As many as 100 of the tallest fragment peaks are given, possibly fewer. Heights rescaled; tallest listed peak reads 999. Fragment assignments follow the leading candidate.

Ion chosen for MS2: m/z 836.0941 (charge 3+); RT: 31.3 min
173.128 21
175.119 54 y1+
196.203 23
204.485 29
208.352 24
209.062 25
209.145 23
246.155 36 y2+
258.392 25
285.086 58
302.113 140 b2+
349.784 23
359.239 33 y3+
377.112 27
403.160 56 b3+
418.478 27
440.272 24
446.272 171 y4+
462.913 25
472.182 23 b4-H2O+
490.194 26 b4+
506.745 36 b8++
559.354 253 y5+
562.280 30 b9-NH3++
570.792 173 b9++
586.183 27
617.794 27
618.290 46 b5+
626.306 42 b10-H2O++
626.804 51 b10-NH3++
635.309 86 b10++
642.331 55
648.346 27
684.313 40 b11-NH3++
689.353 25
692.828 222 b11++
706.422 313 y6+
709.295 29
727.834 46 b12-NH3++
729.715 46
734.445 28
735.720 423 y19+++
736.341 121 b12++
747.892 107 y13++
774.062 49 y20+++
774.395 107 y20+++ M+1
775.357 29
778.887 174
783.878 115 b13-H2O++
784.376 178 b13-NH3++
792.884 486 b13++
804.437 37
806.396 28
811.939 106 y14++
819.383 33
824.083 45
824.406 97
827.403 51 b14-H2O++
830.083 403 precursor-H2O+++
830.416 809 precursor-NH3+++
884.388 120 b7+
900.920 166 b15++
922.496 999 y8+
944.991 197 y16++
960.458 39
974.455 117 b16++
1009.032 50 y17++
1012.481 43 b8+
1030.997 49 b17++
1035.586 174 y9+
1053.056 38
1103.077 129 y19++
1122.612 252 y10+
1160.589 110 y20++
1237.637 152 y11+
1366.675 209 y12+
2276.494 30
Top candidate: WDTSKHEKKEDSISEFLSLAR [high]
PTMs: none
Molecular formula: C110H172N30O37
Theoretical neutral mass: 2505.2500 Da
Mass error: +4.2 ppm
Matched intensity: 87%
Source protein: G patch domain-containing protein 1 (GPATCH1, Q9BRR8)
Taxon: Homo sapiens
Order not fixed by the main ion series: H6-E7, S14-E15

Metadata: Material from Homo sapiens was analysed. The sample: strain: HEK293T; material: cells. Proteolysis was carried out with trypsin. Precursors were fragmented using HCD.